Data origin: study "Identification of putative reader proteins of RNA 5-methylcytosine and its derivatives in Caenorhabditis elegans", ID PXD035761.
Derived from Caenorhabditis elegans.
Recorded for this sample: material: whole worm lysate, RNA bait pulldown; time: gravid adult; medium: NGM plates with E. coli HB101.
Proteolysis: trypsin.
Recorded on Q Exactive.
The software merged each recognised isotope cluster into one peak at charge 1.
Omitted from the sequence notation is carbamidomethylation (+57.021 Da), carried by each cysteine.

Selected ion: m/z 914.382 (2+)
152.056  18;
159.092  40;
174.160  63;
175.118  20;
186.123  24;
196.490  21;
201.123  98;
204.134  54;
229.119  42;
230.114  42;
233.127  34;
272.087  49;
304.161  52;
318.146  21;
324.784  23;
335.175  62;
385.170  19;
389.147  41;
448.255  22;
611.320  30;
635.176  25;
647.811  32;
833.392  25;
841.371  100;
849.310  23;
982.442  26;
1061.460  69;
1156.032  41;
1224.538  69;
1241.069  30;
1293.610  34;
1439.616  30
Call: DLCSQYGYN[Deamidated]DYLMGK [high]
Calculated mass: 1826.7491 Da; Protein match: 26S rRNA (cytosine-C(5))-methyltransferase nsun-1 (nsun-1, Q9TYV5); Residues whose order the peaks leave open: D1-L2, S4-Q5, G7-Y8, N9-D10, G14-K15
Assigned peaks: y(2)-H2O at 186.123, a(2) at 201.123, y(2) at 204.134, b(2) at 229.119, y(3)-NH3 at 318.146, y(3) at 335.175, b(3) at 389.147, y(4) at 448.255, y(5) at 611.320, y(7) at 841.371, y(9) at 1061.460, y(10) at 1224.538, y(12) at 1439.616